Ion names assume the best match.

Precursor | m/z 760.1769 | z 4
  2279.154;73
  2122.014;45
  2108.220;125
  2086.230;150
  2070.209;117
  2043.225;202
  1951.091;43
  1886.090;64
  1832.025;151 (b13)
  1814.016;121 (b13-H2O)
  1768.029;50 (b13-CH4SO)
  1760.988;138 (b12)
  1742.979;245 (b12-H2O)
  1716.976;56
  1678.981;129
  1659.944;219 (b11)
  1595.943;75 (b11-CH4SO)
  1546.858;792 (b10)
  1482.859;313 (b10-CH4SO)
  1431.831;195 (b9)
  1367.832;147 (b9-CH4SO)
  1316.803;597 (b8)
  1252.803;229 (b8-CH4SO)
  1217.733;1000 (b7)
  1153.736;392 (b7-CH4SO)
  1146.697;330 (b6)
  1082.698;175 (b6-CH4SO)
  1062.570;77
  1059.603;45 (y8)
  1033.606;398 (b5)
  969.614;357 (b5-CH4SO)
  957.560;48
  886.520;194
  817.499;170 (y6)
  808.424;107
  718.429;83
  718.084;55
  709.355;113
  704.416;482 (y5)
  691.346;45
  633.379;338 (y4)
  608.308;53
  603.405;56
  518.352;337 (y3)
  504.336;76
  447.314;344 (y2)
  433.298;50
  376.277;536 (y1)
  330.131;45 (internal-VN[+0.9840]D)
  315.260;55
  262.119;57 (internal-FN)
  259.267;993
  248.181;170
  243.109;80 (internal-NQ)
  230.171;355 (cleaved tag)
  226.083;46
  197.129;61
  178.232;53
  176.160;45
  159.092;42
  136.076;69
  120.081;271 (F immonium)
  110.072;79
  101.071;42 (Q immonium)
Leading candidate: [+229.1629]-K[+229.1629]M[+15.9949]LADLAVN[+0.9840]DLTAFNQLADAAK[+229.1629]
Reliability: 98%
Alternatives: nothing close
Modifications: a TMT 6/10/11-plex tag on the N-terminus, a TMT 6/10/11-plex tag on K1, oxidation on M2, deamidation on N9 and a TMT 6/10/11-plex tag on K22 | Elemental formula: C126[13C]12H228N29[15N]3O41S | Theoretical neutral mass: 3036.6774 Da | Precursor mass error: +0.4 ppm | Intensity explained: 72% | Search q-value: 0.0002 | Protein match: Large ribosomal subunit protein bL20 (rplT, P55873) | Measured neutral mass: 3036.678 Da | Order taken from the database: K1-D5, N15-Q16

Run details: Sample source (organism): Bacillus subtilis PY79. The sample: strain: PY79; material: mature spores; extract: high pH reversed-phase peptide fraction; fraction: 5. Peptides were produced with trypsin as the protease. Tandem mass spectra were obtained on Orbitrap Fusion.